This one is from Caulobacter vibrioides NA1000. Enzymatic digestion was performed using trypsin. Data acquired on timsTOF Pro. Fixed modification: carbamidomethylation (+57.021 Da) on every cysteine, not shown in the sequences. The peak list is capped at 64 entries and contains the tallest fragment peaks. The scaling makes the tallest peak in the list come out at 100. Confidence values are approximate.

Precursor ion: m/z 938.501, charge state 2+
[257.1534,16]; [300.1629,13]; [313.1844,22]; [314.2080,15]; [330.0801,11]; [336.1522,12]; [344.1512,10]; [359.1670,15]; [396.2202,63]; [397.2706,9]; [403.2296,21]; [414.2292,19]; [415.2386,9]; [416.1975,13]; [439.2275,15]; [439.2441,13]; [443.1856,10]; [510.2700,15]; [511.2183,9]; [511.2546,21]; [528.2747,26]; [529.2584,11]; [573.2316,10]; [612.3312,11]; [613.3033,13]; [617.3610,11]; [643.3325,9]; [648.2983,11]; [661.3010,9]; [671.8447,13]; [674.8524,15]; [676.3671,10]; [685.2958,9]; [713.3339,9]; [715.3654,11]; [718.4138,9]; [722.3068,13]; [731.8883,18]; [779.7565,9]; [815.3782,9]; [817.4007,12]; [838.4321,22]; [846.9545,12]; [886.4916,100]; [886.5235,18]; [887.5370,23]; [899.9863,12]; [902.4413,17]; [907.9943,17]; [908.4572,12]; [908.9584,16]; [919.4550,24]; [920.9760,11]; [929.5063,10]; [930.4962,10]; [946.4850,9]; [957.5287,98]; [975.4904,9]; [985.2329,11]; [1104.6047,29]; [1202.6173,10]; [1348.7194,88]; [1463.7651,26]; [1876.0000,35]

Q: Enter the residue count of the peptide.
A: Residue count: 17.

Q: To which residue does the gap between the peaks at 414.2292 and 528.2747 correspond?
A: The gap amounts to 114.0455; the matching residue is asparagine (N) at residue mass 114.0429.

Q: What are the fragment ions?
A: 313.1844 = b3 | 359.1670 = int(NPF) | 396.2202 = b4-H2O | 403.2296 = y3 | 414.2292 = b4 | 510.2700 = b5-H2O | 511.2546 = b5-NH3 | 528.2747 = b5 | 612.3312 = int(PATTLQ) | 617.3610 = y5 | 674.8524 = y12²⁺ | 718.4138 = y6 | 731.8883 = y13²⁺ | 886.4916 = y8 | 902.4413 = b8-NH3 | 919.4550 = b8 | 929.5063 = prec-H2O²⁺ | 957.5287 = y9 | 1104.6047 = y10 | 1348.7194 = y12

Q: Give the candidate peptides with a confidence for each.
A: AIQTNPFFAPATTLQQK, probability 99%

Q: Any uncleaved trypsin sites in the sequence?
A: None present.

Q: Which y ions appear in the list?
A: y3, y5, y6, y8, y9, y10, y12 and y13.

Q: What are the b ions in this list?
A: b3, b4, b5 and b8.

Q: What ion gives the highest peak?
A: Ion: y8. m/z: 886.4916. Corresponds to the last 8 residues (PATTLQQK), charge 1+.